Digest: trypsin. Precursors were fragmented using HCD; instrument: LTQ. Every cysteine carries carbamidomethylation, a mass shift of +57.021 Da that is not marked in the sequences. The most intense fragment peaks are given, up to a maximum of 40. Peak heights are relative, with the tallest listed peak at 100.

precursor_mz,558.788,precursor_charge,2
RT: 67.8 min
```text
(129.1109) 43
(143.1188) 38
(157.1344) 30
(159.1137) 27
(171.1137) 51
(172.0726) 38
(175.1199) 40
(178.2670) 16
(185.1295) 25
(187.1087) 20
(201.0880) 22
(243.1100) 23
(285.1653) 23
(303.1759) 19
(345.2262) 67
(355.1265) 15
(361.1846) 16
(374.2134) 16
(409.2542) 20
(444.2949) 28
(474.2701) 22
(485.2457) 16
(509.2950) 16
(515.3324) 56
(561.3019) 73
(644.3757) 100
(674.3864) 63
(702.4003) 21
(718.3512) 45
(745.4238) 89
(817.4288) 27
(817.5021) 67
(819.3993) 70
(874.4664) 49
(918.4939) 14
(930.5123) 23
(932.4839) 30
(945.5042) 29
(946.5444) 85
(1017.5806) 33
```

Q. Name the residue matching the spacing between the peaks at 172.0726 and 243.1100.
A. A gap of 71.0374 fits alanine (A), residue mass 71.0371.

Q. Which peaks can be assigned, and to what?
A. 172.0726 = b2, 175.1199 = y1, 243.1100 = b3, 355.1265 = b4-NH3, 361.1846 = y3, 474.2701 = y4, 561.3019 = y5, 674.3864 = y6, 745.4238 = y7, 874.4664 = y8, 945.5042 = y9

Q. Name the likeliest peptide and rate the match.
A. GNAEALSLADR
Confidence: almost certain
Looks chimeric with: AIITGGDSGIGR, 2+, precursor 558.81. Ions: 185.1295 = b2, 345.2262 = y3, 718.3512 = y8, 819.3993 = y9, 932.4839 = y10